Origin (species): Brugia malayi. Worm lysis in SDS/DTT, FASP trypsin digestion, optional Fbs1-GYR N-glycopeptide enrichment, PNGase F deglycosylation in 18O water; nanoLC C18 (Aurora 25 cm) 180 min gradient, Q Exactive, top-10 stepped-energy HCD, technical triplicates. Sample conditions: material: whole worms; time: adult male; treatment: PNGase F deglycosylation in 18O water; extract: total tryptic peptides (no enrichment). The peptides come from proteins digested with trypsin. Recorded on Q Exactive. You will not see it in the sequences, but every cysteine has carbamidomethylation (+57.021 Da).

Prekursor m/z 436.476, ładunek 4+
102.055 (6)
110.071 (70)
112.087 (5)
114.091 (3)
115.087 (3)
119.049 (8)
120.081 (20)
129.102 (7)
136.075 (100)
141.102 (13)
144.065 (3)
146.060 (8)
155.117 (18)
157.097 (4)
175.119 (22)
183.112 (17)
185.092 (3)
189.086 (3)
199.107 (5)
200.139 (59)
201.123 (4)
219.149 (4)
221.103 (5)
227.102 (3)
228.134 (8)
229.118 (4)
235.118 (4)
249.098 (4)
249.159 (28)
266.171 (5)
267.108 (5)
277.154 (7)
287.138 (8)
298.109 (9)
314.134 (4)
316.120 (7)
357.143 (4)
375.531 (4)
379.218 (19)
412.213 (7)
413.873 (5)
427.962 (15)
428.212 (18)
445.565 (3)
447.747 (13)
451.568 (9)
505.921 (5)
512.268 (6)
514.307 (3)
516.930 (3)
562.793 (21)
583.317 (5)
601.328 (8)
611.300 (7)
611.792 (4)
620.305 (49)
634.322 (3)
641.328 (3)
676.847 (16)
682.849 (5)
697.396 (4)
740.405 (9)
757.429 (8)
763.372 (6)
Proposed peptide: NIYLDTEHPESLRR
How sure: 99%
Close rivals: nothing close
Molecular formula: C75H119N23O25
Explained intensity: 73%
Measured neutral mass: 1741.875 Da
Peak assignments:
m/z 102.055: immonium E
m/z 110.071: immonium H
m/z 112.087: immonium R-NH3
m/z 136.075: immonium Y
m/z 175.119: y1
m/z 183.112: int(SL-H2O)
m/z 199.107: int(PE-CO)
m/z 200.139: a2
m/z 201.123: int(SL)
m/z 227.102: int(PE)
m/z 228.134: b2
m/z 229.118: int(LD)
m/z 235.118: int(HP)
m/z 249.098: int(EH-H2O)
m/z 249.159: int(IY-CO)
m/z 266.171: y4^2+
m/z 267.108: int(EH)
m/z 277.154: int(IY)
m/z 314.134: int(PES)
m/z 375.531: y9^3+
m/z 379.218: y6^2+
m/z 413.873: y10^3+
m/z 447.747: y7^2+
m/z 451.568: y11^3+
m/z 505.921: y12^3+
m/z 512.268: y8^2+
m/z 514.307: y4-NH3
m/z 562.793: y9^2+
m/z 583.317: int(PESLR)
m/z 611.300: y10-H2O^2+
m/z 611.792: y10-NH3^2+
m/z 620.305: y10^2+
m/z 676.847: y11^2+
m/z 740.405: y6-NH3
m/z 757.429: y6